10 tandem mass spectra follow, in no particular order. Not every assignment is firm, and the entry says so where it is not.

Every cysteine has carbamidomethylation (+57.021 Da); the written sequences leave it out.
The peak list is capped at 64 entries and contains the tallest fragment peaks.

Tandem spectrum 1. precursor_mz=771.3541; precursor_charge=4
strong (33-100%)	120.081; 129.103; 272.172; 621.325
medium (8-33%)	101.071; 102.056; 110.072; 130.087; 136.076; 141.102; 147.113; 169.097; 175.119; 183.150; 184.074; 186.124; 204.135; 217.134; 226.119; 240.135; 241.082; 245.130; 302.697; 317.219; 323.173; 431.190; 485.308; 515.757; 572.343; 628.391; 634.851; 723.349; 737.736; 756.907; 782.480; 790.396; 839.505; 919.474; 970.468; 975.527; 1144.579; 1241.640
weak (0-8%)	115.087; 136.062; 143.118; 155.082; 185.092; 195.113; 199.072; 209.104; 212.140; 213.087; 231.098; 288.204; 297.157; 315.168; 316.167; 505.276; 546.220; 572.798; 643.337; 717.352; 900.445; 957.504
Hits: not identified

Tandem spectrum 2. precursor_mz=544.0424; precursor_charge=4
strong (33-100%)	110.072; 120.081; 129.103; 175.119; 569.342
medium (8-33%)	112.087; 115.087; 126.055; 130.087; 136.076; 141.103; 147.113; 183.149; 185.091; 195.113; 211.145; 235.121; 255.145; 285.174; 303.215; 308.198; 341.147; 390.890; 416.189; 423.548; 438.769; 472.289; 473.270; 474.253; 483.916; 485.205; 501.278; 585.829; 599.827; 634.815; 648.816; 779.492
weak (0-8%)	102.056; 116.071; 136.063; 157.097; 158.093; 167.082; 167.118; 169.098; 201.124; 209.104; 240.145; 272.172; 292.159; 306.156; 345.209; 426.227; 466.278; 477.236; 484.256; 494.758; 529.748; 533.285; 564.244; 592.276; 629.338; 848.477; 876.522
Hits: no confident match

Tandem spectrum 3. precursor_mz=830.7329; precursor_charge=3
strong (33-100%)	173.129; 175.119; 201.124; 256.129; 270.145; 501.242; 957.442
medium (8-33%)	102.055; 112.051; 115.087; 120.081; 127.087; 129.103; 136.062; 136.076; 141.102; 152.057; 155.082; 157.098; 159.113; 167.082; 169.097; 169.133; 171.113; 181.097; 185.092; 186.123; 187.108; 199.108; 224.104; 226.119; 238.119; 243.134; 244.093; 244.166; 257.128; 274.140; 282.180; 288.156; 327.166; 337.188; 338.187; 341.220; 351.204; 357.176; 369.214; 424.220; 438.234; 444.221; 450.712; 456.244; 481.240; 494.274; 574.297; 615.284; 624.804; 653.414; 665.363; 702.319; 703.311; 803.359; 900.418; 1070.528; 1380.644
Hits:
  SISVSPALSGLGS(+79.97)PSLGPTSNGPGDR [65%]
  SISVSPALSGLGSPS(+79.97)LGPTSNGPGDR [10%]
  SISVSPALS(+79.97)GLGSPSLGPTSNGPGDR [5%]
The doubt is over which residue is modified.
Peak annotations for the leading candidate: a2 173.129, y10 957.442, y1 175.119, b3-H2O 270.145, b2 201.124, y5 501.242, int. SPA 256.129, b4-H2O 369.214, y9 900.418, int. PA 169.097, y7 702.319, int. SP-H2O 167.082, int. SV 187.108, int. SP 185.092, int. GL 171.113, b3 288.156, y4 444.221, int. SPA-H2O 238.119, int. GP 155.082, int. SV-CO 159.113, int. PA-CO 141.102, int. PAL 282.180, y6 615.284, int. SVS 274.140, int. SP-CO 157.098, int. PT 199.108, y9²⁺ 450.712, b5-H2O 456.244, y8 803.359, int. SPA M+1 257.128, y7 M+1 703.311, y11 1070.528, int. GP-CO 127.087, y15-H3PO4 1380.644, int. PT-H2O 181.097

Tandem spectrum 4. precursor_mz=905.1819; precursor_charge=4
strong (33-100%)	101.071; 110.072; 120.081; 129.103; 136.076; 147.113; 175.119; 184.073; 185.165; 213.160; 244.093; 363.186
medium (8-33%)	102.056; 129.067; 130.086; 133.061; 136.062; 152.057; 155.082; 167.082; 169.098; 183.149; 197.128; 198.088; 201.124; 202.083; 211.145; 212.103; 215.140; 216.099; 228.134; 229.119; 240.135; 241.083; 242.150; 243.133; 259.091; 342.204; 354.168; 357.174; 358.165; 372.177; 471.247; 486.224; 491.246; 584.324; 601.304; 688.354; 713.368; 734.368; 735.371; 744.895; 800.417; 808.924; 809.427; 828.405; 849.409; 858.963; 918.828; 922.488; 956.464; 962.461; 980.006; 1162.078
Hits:
  LVEELEDQLQSNYDQVQIT(+79.97)SNRLSMLQSEK [50%]
  LVEELEDQLQSNYDQVQITS(+79.97)NRLSMLQSEK [25%]
  LVEELEDQLQSNYDQVQITSNRLS(+79.97)MLQSEK [25%]
The doubt is over which residue is modified.
Peak annotations for the leading candidate: a2 185.165, y1-H2O 129.103, imm(Y) 136.076, b2 213.160, imm(Q) 101.071, y3 363.186, y1 147.113, b4 471.247, y16-H2O²⁺ 962.461, int. EEL-H2O 354.168, y17-H3PO4²⁺ 980.006, b3 342.204, b8 956.464, y1-NH3 130.086, int. VEE 358.165, y12-H3PO4²⁺ 688.354, y14-H3PO4²⁺ M+1 809.427, y13-H3PO4²⁺ 744.895, b7 828.405, y6 735.371, imm(E) 102.056, int. EEL 372.177, y20-H3PO4²⁺ 1162.078, y14-H3PO4²⁺ 808.924, int. LEDQ 486.224, y16-H3PO4²⁺ 922.488, y4 491.246, y14-NH3²⁺ 849.409, b6 713.368, b5 584.324, int. DQL 357.174

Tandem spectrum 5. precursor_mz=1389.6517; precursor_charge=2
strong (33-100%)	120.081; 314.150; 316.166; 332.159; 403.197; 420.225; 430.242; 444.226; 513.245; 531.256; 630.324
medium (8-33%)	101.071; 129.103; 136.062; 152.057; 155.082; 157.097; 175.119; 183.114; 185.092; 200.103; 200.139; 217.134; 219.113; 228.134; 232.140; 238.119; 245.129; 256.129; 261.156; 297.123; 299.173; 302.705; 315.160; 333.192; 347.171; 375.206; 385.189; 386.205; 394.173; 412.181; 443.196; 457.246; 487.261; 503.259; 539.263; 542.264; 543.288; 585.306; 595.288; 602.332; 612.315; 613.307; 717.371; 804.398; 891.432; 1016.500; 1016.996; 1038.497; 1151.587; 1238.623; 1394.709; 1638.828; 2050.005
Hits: not identified

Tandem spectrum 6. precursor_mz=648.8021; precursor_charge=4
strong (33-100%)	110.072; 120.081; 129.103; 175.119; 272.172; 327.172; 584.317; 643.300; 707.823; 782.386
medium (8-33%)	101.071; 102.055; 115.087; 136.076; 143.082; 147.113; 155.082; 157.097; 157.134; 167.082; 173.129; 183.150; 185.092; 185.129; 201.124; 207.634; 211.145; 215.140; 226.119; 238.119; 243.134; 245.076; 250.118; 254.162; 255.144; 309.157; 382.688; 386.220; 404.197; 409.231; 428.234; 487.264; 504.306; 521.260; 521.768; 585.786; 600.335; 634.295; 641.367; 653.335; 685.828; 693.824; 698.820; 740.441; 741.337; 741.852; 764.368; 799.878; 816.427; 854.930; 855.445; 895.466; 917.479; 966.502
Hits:
  RPLHHVDGEEDELALES(+79.97)PTNPR via the M+1 peak [99%]
Peak annotations: b12²⁺ 707.823, y2 272.172, b11²⁺ 643.300, imm(H) 110.072, y5 584.317, y7-H3PO4 782.386, y6-H3PO4²⁺ 327.172, y1 175.119, b13²⁺ 764.368, imm(E) 102.055, b4 504.306, y6-H3PO4 653.335, int. PL-CO 183.150, b9²⁺ 521.260, b8-NH3 895.466, b10²⁺ 585.786, int. LA-CO 157.134, b7²⁺ 428.234, b5 641.367, y4 487.264, b6 740.441, b11-H2O²⁺ 634.295, b12-H2O²⁺ 698.820, b2 254.162, y3 386.220, y9-H3PO4 966.502, b9²⁺ M+1 521.768, b14²⁺ 799.878, int. EL 243.134, int. EL-CO 215.140, int. LA 185.129, y2-NH3 255.144, int. PL 211.145, int. ED 245.076

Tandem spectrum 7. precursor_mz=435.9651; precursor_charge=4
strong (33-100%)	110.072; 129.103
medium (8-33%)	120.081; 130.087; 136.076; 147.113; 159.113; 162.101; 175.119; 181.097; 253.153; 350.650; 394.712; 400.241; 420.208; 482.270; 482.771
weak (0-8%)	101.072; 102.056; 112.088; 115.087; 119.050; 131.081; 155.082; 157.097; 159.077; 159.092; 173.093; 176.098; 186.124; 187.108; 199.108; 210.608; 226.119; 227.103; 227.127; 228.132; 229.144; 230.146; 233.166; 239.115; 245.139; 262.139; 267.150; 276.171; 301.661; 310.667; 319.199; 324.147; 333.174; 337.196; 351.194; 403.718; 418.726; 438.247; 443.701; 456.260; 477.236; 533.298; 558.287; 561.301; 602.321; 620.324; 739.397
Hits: no peptide assigned

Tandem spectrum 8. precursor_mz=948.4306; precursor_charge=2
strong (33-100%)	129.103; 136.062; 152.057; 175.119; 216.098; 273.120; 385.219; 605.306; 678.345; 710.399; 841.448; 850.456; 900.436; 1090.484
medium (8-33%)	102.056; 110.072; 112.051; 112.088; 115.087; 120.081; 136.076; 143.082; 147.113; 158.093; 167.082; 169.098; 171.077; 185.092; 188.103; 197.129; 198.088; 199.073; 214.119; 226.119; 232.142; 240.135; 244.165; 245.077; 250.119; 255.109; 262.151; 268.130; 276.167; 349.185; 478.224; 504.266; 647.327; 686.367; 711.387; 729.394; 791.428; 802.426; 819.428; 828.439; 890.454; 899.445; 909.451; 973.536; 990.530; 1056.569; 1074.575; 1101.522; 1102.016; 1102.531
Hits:
  GSANVS(+79.97)KTS(+79.97)LISIESSR [85%]
  GSANVS(+79.97)KT(+79.97)SLISIESSR [5%]
The doubt is over which residue is modified.
Peak annotations for the leading candidate: y1 175.119, b3 216.098, y6 678.345, int. SAN 273.120, y2 262.151, y3 349.185, y4 478.224, prec-H3PO4²⁺ 899.445, y7 791.428, b3-H2O 198.088, y10-H3PO4 1074.575, int. SAN-H2O 255.109, imm(E) 102.056, y1-NH3 158.093, y9-H3PO4 973.536, imm(R-NH3) 112.088, a3 188.103

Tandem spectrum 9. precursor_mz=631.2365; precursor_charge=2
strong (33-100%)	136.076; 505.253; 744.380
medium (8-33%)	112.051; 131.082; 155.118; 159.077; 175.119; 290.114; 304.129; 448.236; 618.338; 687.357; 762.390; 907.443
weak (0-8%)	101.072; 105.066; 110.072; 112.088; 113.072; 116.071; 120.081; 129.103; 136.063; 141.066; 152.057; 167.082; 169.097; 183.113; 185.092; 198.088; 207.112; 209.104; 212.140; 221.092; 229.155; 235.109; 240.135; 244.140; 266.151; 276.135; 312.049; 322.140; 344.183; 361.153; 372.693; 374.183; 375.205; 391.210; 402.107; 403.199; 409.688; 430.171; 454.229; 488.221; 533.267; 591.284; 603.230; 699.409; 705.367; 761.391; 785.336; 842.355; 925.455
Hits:
  S(+79.97)AYGSIGGFS(+79.97)R [98%]
Peak annotations: imm(Y) 136.076, y5-H3PO4 505.253, b3-H3PO4 304.129, y8-H3PO4 762.390, y6-H3PO4 618.338, y4-H3PO4 448.236, y1 175.119, y5 603.230, imm(F) 120.081, int. IGGF 375.205, y7-H3PO4 705.367, int. YG 221.092, y8-H2O 842.355, b2-H3PO4 141.066, imm(R-NH3) 112.088, int. AY-CO 207.112, b4-H3PO4 361.153, y7-H2O 785.336, y3-H3PO4 391.210, y9-H3PO4 925.455, y2-H3PO4 244.140, b3 402.107, int. AY 235.109

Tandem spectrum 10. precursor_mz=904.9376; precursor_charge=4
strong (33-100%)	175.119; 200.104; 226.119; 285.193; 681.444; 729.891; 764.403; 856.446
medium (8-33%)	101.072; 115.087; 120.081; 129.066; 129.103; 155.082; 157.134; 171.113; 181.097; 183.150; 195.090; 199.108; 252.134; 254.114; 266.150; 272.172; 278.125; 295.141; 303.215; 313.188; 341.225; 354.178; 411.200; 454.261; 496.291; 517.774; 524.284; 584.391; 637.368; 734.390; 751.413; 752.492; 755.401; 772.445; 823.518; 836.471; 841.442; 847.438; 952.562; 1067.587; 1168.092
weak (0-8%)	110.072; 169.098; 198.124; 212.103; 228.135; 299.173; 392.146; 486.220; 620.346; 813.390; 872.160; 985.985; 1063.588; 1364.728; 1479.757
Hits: unassigned

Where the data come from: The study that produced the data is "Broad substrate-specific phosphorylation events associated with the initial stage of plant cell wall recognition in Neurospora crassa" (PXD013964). Sample source (organism): Neurospora crassa. Data acquired on Q Exactive.